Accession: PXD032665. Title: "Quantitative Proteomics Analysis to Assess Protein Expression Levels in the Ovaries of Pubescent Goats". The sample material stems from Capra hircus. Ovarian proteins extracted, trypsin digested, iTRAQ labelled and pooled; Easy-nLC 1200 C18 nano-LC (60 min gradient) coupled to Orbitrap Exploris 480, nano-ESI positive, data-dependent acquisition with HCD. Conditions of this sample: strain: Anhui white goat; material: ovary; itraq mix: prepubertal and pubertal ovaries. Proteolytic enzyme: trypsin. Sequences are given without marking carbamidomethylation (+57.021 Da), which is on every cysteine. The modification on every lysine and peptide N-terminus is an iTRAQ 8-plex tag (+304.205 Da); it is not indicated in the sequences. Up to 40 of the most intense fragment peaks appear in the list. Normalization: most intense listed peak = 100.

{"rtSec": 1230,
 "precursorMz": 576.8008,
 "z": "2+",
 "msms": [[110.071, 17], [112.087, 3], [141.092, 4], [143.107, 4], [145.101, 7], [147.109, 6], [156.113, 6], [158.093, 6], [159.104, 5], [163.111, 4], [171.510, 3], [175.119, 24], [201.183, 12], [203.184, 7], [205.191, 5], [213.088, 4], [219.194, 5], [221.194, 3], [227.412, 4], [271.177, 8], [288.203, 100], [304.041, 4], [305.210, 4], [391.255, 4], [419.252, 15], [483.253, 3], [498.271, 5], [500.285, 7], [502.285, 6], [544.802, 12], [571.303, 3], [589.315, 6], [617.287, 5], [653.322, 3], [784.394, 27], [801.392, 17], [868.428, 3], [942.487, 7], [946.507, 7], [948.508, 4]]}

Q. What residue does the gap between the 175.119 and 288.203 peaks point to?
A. The gap equals 113.084 and corresponds to leucine or isoleucine (L/I), which has a residue mass of 113.084.

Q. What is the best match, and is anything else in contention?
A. NM[Oxidation]SPDLR (95%)

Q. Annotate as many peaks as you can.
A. [(175.12, "y1"), (288.20, "y2"), (500.29, "y4"), (419.25, "b1"), (653.32, "b3"), (158.09, "y1-NH3"), (271.18, "y2-NH3"), (483.25, "y4-NH3"), (391.26, "a1"), (544.80, "precursor-CH4SO++"), (213.09, "PD internal"), (112.09, "immonium R-NH3"), (305.21, "intact tag")]

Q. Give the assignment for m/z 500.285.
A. The m/z 500.285 peak is y4, meaning the last 4 residues (PDLR), charge 1+.

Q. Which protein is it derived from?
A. Class II aldolase/adducin N-terminal domain-containing protein (A0A8C2RY80), residues 40 to 46; number of other genes with the same peptide: 2.

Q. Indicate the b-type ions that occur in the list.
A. b1 and b3.

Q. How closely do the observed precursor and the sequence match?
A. m/z (calc) = 576.8029; error = -3.6 ppm.